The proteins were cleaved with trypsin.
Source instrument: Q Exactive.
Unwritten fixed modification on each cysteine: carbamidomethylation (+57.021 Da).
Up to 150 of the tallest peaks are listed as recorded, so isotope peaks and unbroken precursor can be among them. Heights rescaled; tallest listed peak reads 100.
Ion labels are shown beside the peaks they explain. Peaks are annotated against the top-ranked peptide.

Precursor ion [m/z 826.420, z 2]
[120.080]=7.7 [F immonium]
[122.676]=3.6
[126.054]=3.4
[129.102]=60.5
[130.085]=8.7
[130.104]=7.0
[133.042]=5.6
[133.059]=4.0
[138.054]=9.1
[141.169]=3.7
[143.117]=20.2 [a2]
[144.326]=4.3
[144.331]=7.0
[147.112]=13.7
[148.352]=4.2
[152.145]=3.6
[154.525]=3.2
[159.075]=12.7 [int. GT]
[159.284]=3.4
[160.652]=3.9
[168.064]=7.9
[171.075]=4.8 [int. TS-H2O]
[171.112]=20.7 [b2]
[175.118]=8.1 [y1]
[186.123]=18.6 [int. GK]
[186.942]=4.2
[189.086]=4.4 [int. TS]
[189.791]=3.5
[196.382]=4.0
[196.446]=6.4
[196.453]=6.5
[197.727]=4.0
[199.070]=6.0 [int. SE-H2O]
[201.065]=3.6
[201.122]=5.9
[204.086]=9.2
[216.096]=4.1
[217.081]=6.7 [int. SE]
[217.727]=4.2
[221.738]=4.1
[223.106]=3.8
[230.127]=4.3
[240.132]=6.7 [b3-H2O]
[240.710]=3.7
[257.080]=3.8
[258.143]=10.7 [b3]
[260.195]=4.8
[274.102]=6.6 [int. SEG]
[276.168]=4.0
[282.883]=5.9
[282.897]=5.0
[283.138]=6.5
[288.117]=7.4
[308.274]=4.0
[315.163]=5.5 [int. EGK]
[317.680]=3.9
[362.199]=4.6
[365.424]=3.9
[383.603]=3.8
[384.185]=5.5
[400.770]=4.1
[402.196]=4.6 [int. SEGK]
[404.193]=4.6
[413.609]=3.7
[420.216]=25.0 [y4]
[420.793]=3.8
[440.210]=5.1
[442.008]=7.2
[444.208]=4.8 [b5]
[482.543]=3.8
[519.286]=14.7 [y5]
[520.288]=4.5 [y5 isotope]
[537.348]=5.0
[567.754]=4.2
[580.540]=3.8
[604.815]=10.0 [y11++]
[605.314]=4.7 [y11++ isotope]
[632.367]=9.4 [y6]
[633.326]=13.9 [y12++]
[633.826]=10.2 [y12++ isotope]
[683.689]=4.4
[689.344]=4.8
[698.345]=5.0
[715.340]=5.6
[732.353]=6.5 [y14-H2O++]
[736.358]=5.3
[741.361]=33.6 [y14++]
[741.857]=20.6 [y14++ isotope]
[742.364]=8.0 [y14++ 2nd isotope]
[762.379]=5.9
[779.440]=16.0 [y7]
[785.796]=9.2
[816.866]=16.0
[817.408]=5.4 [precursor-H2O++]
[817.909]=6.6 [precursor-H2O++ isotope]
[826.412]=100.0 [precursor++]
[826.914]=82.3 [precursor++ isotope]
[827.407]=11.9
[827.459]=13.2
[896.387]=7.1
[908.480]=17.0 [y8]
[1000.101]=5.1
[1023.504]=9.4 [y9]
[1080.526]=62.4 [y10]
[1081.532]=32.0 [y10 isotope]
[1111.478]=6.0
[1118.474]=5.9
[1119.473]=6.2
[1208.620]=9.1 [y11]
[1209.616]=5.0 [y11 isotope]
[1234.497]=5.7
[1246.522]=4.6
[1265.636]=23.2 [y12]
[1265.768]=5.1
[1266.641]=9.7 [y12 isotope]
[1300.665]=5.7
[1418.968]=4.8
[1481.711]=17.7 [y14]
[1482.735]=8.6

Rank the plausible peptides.
AVSEGKGDEFLVGTSR (prob. 0.99)
Likely co-fragmented peptide: SYKPGQTVTMDCNTCTCISQK, charge 3, m/z 827.03; its peaks: 147.11 is y1, 362.20 is y3, 736.36 is y6, 762.38 is b7, 896.39 is y7, 1111.48 is y9